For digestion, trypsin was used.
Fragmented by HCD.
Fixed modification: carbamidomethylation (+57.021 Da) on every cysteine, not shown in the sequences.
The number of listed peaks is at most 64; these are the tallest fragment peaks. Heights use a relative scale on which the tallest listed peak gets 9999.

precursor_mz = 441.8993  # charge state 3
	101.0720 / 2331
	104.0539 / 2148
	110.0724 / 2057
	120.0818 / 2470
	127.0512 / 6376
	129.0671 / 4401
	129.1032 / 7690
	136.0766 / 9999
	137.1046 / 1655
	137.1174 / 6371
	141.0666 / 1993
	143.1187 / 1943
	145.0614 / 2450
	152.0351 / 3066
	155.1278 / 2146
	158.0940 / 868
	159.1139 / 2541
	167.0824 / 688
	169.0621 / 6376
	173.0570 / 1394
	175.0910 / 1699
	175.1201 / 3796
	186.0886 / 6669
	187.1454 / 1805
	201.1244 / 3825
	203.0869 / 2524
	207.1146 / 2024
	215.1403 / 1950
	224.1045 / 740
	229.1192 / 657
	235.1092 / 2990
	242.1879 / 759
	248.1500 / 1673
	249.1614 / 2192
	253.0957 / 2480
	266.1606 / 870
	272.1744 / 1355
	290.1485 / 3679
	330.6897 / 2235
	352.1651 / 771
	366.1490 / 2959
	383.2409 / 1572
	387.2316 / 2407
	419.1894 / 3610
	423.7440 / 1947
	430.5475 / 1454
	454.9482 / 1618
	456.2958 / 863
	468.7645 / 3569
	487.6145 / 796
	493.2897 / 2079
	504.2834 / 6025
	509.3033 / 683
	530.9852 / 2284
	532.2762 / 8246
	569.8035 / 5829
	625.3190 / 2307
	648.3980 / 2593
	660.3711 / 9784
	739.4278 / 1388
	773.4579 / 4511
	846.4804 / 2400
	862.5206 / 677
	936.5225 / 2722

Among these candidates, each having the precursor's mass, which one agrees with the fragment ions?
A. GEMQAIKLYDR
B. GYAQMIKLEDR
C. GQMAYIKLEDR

C

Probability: 99%
Fragment ions: 136.0766 = imm Y | 660.3711 = y5 | 532.2762 = y4 | 186.0886 = b2 | 169.0621 = b2-NH3 | 504.2834 = y8++ | 569.8035 = y9++ | 773.4579 = y6 | 175.1201 = y1 | 290.1485 = y2 | 419.1894 = y3 | 468.7645 = y7++ | 235.1092 = int AY | 366.1490 = int MAY | 936.5225 = y7 | 203.0869 = int MA | 387.2316 = y6++ | 101.0720 = imm Q | 625.3190 = y10-NH3++ | 330.6897 = y5++ | 104.0539 = imm M | 207.1146 = int AY-CO | 175.0910 = int MA-CO | 158.0940 = a2 | 242.1879 = int IK